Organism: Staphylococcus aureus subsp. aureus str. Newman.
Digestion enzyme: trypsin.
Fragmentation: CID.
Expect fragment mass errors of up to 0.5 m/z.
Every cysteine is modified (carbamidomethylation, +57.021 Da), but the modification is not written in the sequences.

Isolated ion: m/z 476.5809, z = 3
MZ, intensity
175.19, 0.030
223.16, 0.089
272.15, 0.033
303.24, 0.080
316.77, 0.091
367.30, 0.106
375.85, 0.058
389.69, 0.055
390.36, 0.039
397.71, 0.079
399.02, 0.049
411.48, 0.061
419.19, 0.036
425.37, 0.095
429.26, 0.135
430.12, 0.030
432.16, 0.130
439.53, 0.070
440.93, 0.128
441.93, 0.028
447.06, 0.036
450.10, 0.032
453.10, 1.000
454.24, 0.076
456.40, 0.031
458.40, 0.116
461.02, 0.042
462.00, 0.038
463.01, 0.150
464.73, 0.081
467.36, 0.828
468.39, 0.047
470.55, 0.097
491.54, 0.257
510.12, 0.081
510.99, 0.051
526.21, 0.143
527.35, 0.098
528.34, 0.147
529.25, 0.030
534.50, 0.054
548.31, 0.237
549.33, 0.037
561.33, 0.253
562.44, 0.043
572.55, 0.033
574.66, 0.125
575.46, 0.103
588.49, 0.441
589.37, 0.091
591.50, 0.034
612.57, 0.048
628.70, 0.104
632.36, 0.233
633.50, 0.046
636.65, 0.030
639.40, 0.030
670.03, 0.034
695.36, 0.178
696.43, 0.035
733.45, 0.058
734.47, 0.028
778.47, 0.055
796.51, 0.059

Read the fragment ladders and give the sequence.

The neutral mass calculated from the precursor m/z 476.5809 and charge 3+ is 1426.721 Da.

In the y series, reading runs from the C-terminus and begins at water plus a proton (19.018):
y1 175.19: +156.17 = R
y2 303.24: +128.05 = K/Q
y4 561.33: +258.09 = possibly E + E
y5 632.36: +71.03 = A
y6 733.45: +101.09 = T
Interval from the last y ion to the full peptide (MH+): 694.28 = a gap of unknown composition

The b series is read from the N-terminus and starts from a proton (1.007):
b(n) 419.19: +418.18 = a gap of unknown composition
b(n) 548.31: +129.12 = E
b(n) 695.36: +147.05 = F
b(n) 796.51: +101.15 = T

What the steps support is {418.18}EFTA{258.09}(K/Q)R; they leave the rest open.

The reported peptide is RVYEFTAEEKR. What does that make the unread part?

418.18: RVY, 418.233 by calculation
258.09: EE, 258.085 by calculation
The peptide's calculated mass is 1426.720 Da.

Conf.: 0.99
Explained peaks: 175.19 -> y1 | 303.24 -> y2 | 316.77 -> y5++ | 367.30 -> y6++ | 419.19 -> b3 | 425.37 -> b7-H2O++ | 440.93 -> y7++ | 470.55 -> parent-H2O+++ | 548.31 -> b4 | 549.33 -> b4 isotope | 561.33 -> y4 | 562.44 -> y4 isotope | 632.36 -> y5 | 633.50 -> y5 isotope | 695.36 -> b5 | 696.43 -> b5 isotope | 733.45 -> y6 | 734.47 -> y6 isotope | 796.51 -> b6